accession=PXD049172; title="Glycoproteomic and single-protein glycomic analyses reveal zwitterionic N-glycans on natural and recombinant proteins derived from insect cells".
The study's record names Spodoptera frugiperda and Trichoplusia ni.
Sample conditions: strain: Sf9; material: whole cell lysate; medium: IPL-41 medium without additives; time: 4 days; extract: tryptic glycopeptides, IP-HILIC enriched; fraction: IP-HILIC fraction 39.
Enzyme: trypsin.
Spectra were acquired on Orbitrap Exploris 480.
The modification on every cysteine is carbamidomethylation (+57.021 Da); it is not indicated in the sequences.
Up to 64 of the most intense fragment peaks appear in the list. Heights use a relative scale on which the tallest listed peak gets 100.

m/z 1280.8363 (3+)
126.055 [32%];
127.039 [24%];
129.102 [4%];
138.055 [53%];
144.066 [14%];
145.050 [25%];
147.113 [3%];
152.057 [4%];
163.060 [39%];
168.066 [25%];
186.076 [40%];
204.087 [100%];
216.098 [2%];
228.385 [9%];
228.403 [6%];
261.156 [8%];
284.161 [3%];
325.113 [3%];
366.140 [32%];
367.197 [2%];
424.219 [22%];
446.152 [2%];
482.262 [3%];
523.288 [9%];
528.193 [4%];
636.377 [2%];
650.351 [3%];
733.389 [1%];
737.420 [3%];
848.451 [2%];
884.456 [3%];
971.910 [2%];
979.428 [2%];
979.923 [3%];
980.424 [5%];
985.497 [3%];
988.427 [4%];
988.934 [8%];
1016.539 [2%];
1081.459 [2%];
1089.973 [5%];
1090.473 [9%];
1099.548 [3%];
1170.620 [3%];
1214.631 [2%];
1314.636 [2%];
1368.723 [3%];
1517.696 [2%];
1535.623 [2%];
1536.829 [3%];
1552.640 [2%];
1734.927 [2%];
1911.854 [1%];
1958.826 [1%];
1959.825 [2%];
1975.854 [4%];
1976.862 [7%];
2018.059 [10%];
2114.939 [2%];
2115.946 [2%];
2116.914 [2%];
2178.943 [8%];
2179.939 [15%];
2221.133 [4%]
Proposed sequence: TNDDSETN(HexNAc2Hex9)NTM(ox)TLVYNK 0.90
Precursor error: +1.4 ppm | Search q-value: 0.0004 | Residues the ladder does not order: T1-N2, S5-E6, T7-N8
Peak assignments: y1 at 147.113; y2 at 261.156; y3 at 424.219; y4 at 523.288; y5 at 636.377; y6 at 737.420; y7 at 884.456; y8 at 985.497; y9 at 1099.548; y11 at 1314.636; b2 at 216.098; b4 at 446.152; b14 at 1552.640; y1-H2O at 129.102; b14-NH3 at 1535.623; HexNAc fragment oxonium at 138.055; HexNAc fragment oxonium at 144.066; HexNAc-2H2O oxonium at 168.066; HexNAc-H2O oxonium at 186.076; HexNAc oxonium at 204.087; HexHexNAc oxonium at 366.140; Hex2HexNAc oxonium at 528.193; Y0++ at 988.427; Y1++ at 1089.973; Y0 at 1975.854; Y1 at 2178.943; Y0++ isotope at 988.934; Y1++ isotope at 1090.473; Y0 isotope at 1976.862; Y1 isotope at 2179.939